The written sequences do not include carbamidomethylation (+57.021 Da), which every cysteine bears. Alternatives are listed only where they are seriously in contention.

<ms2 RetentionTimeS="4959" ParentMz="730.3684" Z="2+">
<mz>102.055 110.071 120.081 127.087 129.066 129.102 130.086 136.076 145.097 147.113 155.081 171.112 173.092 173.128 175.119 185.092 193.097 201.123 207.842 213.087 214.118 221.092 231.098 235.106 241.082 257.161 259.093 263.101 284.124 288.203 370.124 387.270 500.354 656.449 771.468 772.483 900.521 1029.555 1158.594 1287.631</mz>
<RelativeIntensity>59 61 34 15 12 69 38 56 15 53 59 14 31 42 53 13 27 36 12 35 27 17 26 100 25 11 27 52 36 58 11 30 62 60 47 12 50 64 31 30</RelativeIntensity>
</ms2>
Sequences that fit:
* ATEEEEDGVLVLR: almost certain
PTMs: none
From protein: Protein disulfide-isomerase (P4HB, A0A674GPR3)
Protein positions: 22-34
Protein's organism: Taeniopygia guttata
Measured neutral mass: 1458.722 Da
Peptide ends: one end was not made by the enzyme
Fragment assignments:
ion	m/z
E immonium	102.055
a2	145.097
b2-H2O	155.081
b2	173.092
y1	175.119
int TE-H2O	213.087
int TE	231.098
int EE-H2O	241.082
int EE	259.093
b3-H2O	284.124
y2	288.203
y3	387.270
y4	500.354
y6	656.449
y7	771.468
y8	900.521
y9	1029.555
y10	1158.594
y11	1287.631

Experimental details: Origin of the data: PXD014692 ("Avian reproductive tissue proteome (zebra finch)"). Sample: Taeniopygia guttata. The sample: run type: fraction series; extract: RIPA buffer protein extract, SDS-PAGE in-gel tryptic digest. Protein digestion was performed with trypsin. The spectra come from Q Exactive, and fragmentation was by HCD.